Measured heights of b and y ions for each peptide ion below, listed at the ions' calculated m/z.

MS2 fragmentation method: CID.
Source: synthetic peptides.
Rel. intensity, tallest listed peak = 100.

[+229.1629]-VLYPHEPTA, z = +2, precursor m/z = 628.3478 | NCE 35
```text
191.10 4.0 (y2)
288.16 43.0 (y3)
329.24 2.0 (b1)
417.20 4.0 (y4)
420.25 24.0 (b5 2+)
442.32 6.0 (b2)
484.77 61.0 (b6 2+)
533.30 10.0 (b7 2+)
554.26 2.0 (y5)
583.82 19.0 (b8 2+)
605.39 38.0 (b3)
651.31 8.0 (y6)
702.44 4.0 (b4)
814.37 1.0 (y7)
839.50 24.0 (b5)
927.46 1.0 (y8)
968.54 100.0 (b6)
```

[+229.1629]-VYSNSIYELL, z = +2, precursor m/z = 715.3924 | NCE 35
```text
245.19 2.0 (y2)
329.24 1.0 (b1)
492.30 1.0 (b2)
537.29 4.0 (y4)
650.38 100.0 (y5)
693.38 5.0 (b4)
893.49 13.0 (b6)
1056.56 3.0 (b7)
1185.60 10.0 (b8)
```

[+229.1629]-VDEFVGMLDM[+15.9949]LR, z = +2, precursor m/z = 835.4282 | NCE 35
```text
329.24 20.0 (b1)
435.24 40.0 (y3)
444.27 80.0 (b2)
573.31 40.0 (b3)
720.38 20.0 (b4)
819.45 40.0 (b5)
851.41 20.0 (y7)
1007.51 20.0 (b7)
1226.59 40.0 (y10)
1235.62 100.0 (b9)
```

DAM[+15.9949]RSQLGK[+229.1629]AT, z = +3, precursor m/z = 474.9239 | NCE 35
```text
187.07 4.1 (b2)
191.10 8.2 (y2)
303.19 2.0 (y4 2+)
334.11 2.0 (b3)
353.15 22.4 (b6 2+)
359.74 30.6 (y5 2+)
409.69 40.8 (b7 2+)
423.77 12.2 (y6 2+)
438.21 12.2 (b8 2+)
467.28 8.2 (y7 2+)
490.21 4.1 (b4)
545.33 18.4 (y8 2+)
548.36 10.2 (y3)
577.24 4.1 (b5)
605.38 38.8 (y4)
616.83 100.0 (b9 2+)
618.85 36.7 (y9 2+)
652.35 77.5 (b10 2+)
705.30 16.3 (b6)
718.47 14.3 (y5)
818.38 4.1 (b7)
```

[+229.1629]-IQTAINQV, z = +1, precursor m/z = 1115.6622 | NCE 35
```text
343.25 7.0 (b1)
360.19 1.0 (y3)
471.31 24.0 (b2)
544.31 6.0 (y5)
572.36 30.0 (b3)
643.40 79.0 (b4)
756.48 100.0 (b5)
773.42 6.0 (y7)
870.52 66.0 (b6)
998.58 98.0 (b7)
```

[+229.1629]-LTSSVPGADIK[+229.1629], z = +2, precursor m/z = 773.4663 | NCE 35
```text
343.25 9.0 (b1)
376.28 13.0 (y1)
444.30 6.0 (b2)
489.36 64.0 (y2)
531.33 6.0 (b3)
604.39 5.0 (y3)
618.37 32.0 (b4)
675.42 2.0 (y4)
717.43 63.0 (b5)
732.45 4.0 (y5)
829.50 100.0 (y6)
871.51 2.0 (b7)
928.57 7.0 (y7)
942.55 3.0 (b8)
1015.60 7.0 (y8)
1057.57 40.0 (b9)
1102.63 8.0 (y9)
1170.66 5.0 (b10)
1203.68 13.0 (y10)
```

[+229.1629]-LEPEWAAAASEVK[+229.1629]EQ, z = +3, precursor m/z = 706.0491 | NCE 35
```text
276.12 4.0 (y2)
343.25 5.0 (b1)
431.25 2.0 (y5 2+)
472.30 2.0 (b2)
510.28 2.0 (y7 2+)
545.80 2.0 (y8 2+)
616.84 7.0 (y10 2+)
633.38 45.0 (y3)
698.39 2.0 (b4)
732.45 33.0 (y4)
774.40 1.0 (y12 2+)
861.49 8.0 (y5)
884.47 4.0 (b5)
921.01 100.0 (b13 2+)
948.52 11.0 (y6)
955.51 5.0 (b6)
985.54 63.0 (b14 2+)
1019.56 3.0 (y7)
1026.55 4.0 (b7)
1097.58 4.0 (b8)
1168.62 3.0 (b9)
1255.65 2.0 (b10)
```

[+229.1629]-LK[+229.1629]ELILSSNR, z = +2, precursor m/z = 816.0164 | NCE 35
```text
289.16 8.8 (y2)
343.25 20.6 (b1)
345.20 2.9 (y6 2+)
376.19 58.8 (y3)
401.74 2.9 (y7 2+)
463.23 29.4 (y4)
528.37 76.5 (b5 2+)
576.31 58.8 (y5)
584.91 55.9 (b6 2+)
628.42 44.1 (b7 2+)
644.89 58.8 (y9 2+)
671.94 20.6 (b8 2+)
689.39 35.3 (y6)
700.51 55.9 (b2)
728.96 70.6 (b9 2+)
829.55 79.4 (b3)
931.52 38.2 (y8)
942.64 58.8 (b4)
1055.72 88.2 (b5)
1168.81 67.6 (b6)
1255.84 38.2 (b7)
1288.78 58.8 (y9)
1342.87 8.8 (b8)
1456.91 100.0 (b9)
```